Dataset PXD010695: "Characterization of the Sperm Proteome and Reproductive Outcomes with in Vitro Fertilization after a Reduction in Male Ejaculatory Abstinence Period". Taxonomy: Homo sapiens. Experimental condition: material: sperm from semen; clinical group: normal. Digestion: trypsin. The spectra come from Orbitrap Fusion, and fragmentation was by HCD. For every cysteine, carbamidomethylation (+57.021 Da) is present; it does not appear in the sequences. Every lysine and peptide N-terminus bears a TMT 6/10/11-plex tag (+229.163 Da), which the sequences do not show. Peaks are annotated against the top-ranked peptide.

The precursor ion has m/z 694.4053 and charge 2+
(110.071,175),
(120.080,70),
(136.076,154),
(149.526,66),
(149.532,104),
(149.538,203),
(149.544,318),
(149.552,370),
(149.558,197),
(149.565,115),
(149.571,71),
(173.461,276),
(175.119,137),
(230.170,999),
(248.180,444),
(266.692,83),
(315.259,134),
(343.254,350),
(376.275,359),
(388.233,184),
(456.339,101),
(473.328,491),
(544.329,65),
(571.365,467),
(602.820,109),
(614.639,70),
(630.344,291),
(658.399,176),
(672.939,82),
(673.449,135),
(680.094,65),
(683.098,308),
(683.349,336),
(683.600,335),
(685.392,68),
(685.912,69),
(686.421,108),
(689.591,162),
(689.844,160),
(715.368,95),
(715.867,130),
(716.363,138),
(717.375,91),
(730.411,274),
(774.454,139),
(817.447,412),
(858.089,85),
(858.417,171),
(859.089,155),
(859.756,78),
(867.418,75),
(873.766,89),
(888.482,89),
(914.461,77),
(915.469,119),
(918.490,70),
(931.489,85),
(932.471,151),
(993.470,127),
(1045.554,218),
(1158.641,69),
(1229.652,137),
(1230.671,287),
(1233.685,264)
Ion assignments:
376.275 → y(1) +K
473.328 → y(2) +P
730.411 → y(4) +PC
817.447 → y(5) +S
932.471 → y(6) +D
1045.554 → y(7) +L
343.254 → b(1) +I
456.339 → b(2) +L
571.365 → b(3) +D
658.399 → b(4) +S
914.461 → y(6)-H2O
315.259 → a(1)
230.170 → tag ion
Hits:
* ILDSPCPK | 99%
Molecular formula: C56[13C]8H108N12[15N]2O17S
Calculated monoisotopic mass: 1386.7947 Da
Precursor error: +1.0 ppm
Cleavages seen: 6 of 7
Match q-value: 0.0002
Protein's organism: Homo sapiens
Order not shown by the fragments: P5-C6